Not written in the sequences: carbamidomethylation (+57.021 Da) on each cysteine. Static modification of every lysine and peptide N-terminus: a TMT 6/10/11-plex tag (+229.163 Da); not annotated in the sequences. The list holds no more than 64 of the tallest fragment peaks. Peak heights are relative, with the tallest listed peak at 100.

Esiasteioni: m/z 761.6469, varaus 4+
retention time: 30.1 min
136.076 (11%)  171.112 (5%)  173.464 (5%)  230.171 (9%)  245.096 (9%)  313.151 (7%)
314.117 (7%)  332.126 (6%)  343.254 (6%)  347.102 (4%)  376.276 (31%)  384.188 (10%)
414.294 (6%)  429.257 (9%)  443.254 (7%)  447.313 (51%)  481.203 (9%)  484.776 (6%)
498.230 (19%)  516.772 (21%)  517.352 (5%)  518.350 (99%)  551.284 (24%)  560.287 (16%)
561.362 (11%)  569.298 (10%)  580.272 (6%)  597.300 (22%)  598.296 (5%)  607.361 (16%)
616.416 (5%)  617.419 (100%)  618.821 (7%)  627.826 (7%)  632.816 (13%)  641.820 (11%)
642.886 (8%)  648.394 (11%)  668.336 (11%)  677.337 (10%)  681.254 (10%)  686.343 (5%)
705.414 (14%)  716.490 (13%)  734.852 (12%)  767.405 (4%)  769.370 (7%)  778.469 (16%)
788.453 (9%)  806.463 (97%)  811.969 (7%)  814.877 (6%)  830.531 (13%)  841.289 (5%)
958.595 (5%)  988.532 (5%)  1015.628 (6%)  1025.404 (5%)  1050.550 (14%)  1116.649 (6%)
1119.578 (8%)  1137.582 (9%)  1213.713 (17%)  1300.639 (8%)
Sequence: IAFSGTPM[+15.9949]SYADCIAPTGGANVVAAK
Assignment confidence: 99%
Theoretical neutral mass: 3042.5560 Da | Error: +0.8 ppm | Intensity explained: 70% | Backbone bonds with an ion: 19 of 25 | Order not fixed by the main ion series: P7-M8, A11-I14, T17-G18, G19-A20
Matched peaks: 136.076 -> Y immonium, 171.112 -> int(VA), 230.171 -> cleaved tag, 245.096 -> int(PM[+15.9949]), 313.151 -> int(PTGG), 314.117 -> int(PM[+15.9949]S-H2O), 332.126 -> int(PM[+15.9949]S), 343.254 -> b1, 347.102 -> int(ADC), 376.276 -> y1, 384.188 -> int(PTGGA), 414.294 -> b2, 447.313 -> y2, 498.230 -> int(PTGGAN), 518.350 -> y3, 561.362 -> b3, 607.361 -> y11++, 617.419 -> y4, 642.886 -> y12++, 648.394 -> b4, 681.254 -> int(PM[+15.9949]SYAD), 705.414 -> b5, 716.490 -> y5, 778.469 -> a6, 788.453 -> b6-H2O, 806.463 -> b6, 830.531 -> y6, 958.595 -> y8, 1050.550 -> b8, 1116.649 -> y10, 1137.582 -> b9, 1213.713 -> y11, 1300.639 -> b10

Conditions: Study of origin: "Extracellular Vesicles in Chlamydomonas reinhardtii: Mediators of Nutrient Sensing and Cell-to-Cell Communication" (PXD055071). The biological source of the sample is Chlamydomonas reinhardtii. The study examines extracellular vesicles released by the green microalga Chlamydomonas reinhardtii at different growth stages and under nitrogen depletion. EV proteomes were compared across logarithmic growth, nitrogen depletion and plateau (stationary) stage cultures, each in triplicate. Conditions of this sample: material: extracellular vesicles from culture medium. enzyme=trypsin. MS2 spectra: HCD, acquired on Orbitrap Fusion.